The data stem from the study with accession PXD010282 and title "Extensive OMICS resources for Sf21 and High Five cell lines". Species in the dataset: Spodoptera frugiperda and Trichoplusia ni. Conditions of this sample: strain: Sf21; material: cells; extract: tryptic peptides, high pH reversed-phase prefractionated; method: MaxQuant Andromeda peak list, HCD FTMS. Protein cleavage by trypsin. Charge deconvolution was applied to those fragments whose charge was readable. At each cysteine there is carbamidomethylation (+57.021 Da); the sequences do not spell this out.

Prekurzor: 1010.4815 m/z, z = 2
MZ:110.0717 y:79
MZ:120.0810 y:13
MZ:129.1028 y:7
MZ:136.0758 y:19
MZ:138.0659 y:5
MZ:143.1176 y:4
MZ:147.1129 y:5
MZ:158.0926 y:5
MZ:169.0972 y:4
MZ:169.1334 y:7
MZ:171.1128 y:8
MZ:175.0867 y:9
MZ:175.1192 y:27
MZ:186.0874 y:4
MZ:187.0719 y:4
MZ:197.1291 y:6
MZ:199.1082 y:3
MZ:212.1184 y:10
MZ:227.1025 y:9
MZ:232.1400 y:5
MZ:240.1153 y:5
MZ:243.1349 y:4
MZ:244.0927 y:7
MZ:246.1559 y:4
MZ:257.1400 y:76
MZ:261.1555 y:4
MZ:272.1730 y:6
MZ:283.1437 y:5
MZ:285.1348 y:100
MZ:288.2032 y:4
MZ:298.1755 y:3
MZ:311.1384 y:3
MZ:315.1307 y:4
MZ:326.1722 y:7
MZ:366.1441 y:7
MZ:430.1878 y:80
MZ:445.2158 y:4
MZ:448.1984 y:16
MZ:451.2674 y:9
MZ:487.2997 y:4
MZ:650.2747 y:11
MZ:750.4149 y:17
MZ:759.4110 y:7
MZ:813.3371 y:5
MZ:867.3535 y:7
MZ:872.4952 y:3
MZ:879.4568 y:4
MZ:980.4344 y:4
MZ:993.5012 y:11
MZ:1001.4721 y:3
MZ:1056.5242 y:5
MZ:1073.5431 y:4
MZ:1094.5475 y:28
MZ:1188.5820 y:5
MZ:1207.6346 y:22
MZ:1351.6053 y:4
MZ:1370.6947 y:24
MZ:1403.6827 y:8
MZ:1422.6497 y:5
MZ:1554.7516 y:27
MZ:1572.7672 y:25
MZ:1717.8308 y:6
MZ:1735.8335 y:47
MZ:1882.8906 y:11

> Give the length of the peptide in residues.
It has 15 residues.

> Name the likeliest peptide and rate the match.
HFYW[+15.9949]YLTNEGIEYLR - 90%

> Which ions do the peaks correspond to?
285.1348 is b2 | 430.1878 is b3-H2O | 110.0717 is imm H | 257.1400 is a2 | 1735.8335 is y13 | 1094.5475 is y9 | 1554.7516 is y12-H2O | 175.1192 is y1 | 1572.7672 is y12 | 1370.6947 is y11 | 1207.6346 is y10 | 136.0758 is imm Y | 750.4149 is y6 | 448.1984 is b3 | 120.0810 is imm F | 993.5012 is y8 | 650.2747 is b4 | 1882.8906 is y14 | 451.2674 is y3 | 171.1128 is internal GI | 244.0927 is internal NE | 366.1441 is internal YW[+15.9949] | 1717.8308 is y13-H2O | 283.1437 is internal FY-CO | 158.0926 is y1-NH3 | 1422.6497 is b11-H2O | 813.3371 is b5 | 879.4568 is y7 | 187.0719 is internal EG | 143.1176 is internal GI-CO | 288.2032 is y2 | 243.1349 is internal IE | 1001.4721 is precursor-H2O(2+) | 311.1384 is internal FY